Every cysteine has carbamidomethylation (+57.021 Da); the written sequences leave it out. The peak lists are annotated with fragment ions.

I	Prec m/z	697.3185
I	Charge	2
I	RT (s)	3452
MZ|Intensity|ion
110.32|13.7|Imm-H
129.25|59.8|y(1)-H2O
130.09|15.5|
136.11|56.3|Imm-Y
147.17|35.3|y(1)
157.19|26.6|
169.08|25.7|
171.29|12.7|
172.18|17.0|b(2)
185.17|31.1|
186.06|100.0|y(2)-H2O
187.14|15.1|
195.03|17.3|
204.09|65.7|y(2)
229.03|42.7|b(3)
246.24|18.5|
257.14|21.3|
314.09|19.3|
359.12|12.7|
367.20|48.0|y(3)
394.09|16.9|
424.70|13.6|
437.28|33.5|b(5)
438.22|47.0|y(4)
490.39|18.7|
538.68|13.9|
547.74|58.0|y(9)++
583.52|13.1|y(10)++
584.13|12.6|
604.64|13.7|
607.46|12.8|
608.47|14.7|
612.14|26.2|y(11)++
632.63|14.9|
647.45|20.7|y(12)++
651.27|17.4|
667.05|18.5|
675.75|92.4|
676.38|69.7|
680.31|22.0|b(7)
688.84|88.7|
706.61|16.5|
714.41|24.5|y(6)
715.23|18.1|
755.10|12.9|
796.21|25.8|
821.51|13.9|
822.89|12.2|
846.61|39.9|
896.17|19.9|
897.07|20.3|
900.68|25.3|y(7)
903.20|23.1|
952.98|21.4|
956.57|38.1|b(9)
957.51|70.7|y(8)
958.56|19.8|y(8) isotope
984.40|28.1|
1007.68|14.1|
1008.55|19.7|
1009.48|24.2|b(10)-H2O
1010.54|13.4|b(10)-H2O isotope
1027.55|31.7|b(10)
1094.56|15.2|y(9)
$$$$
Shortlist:
#1 [+43.0058]-GAGAHGWFEAYGK [favoured]
Neutral mass: 1392.622 Da

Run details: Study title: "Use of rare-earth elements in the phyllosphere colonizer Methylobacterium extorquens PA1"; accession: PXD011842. The origin of the sample is Methylorubrum extorquens PA1. Recorded for this sample: strain: PA1; material: bacterial cells. The digest was prepared with trypsin. The instrument in this experiment was Orbitrap Fusion; ions were fragmented by HCD. Fragments were measured at unit resolution, so match them within 0.5 m/z.